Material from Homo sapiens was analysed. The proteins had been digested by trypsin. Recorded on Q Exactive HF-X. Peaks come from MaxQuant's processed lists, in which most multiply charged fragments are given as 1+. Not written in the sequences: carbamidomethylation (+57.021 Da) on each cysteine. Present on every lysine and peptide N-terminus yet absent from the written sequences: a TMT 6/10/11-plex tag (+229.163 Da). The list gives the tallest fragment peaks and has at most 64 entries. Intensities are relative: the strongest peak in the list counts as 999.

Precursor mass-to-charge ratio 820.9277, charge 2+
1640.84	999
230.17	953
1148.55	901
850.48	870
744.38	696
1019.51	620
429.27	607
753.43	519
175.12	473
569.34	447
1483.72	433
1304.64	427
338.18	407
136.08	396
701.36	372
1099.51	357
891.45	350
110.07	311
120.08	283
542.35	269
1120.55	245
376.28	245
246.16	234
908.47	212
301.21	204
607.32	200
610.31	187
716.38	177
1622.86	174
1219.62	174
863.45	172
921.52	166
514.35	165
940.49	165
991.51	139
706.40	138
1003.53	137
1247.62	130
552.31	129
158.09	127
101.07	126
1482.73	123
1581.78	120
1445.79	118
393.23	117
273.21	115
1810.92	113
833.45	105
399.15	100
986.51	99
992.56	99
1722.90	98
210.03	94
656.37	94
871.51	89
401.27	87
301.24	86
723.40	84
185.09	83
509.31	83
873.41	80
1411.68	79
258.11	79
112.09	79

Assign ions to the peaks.
101.07 (Imm-Q), 112.09 (Imm-R-NH3), 136.08 (Imm-Y), 158.09 (y1-NH3), 175.12 (y1), 230.17 (whole tag), 273.21 (a1), 301.21 (b1), 338.18 (y2), 399.15 (PEGD internal), 401.27 (a2), 429.27 (b2), 514.35 (a3), 542.35 (b3), 701.36 (y5), 873.41 (y7), 940.49 (b7), 1099.51 (y9), 1640.84 (precursor)

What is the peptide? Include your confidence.
#1 AQIPEGDYLSYR	confident